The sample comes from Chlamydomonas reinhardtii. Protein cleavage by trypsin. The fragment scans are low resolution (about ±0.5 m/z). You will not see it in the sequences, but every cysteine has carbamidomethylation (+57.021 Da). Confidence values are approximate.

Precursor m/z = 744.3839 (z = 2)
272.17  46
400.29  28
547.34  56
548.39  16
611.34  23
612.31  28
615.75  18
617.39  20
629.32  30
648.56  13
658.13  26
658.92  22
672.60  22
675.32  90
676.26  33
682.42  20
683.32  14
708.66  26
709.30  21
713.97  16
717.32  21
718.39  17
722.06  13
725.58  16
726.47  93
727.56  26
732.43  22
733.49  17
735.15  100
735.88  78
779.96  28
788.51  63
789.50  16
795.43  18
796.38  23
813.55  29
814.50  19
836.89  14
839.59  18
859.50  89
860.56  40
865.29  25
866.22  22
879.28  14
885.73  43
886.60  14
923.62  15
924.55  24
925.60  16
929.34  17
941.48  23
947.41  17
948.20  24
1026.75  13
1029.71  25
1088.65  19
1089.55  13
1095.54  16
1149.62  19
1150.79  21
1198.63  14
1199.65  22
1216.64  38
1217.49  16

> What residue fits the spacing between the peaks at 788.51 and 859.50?
The distance between the peaks is 70.99, which fits the residue mass of alanine (A), 71.04.

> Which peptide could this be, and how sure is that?
ATDGNGLALQFQPR [99%]

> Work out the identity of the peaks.
y(2) 272.17
y(3) 400.29
y(4) 547.34
y(4) 13C 548.39
b(7)-H2O 611.34
b(7)-NH3 612.31
b(7) 629.32
y(5) 675.32
y(5) 13C 676.26
b(8)-H2O 682.42
precursor-H2O++ 735.15
y(6) 788.51
y(6) 13C 789.50
b(9)-H2O 795.43
b(9)-NH3 796.38
b(9) 813.55
b(9) 13C 814.50
y(7) 859.50
y(7) 13C 860.56
b(10)-NH3 924.55
b(10)-NH3 13C 925.60
b(10) 941.48
y(9) 1029.71
b(11) 1088.65
b(11) 13C 1089.55
b(12)-H2O 1198.63
b(12)-NH3 1199.65
b(12) 1216.64
b(12) 13C 1217.49

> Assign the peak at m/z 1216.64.
Peak m/z 1216.64 -> b(12): the first 12 residues (ATDGNGLALQFQ), charge 1+.

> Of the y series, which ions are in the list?
y2, y3, y4, y5, y6, y7 and y9.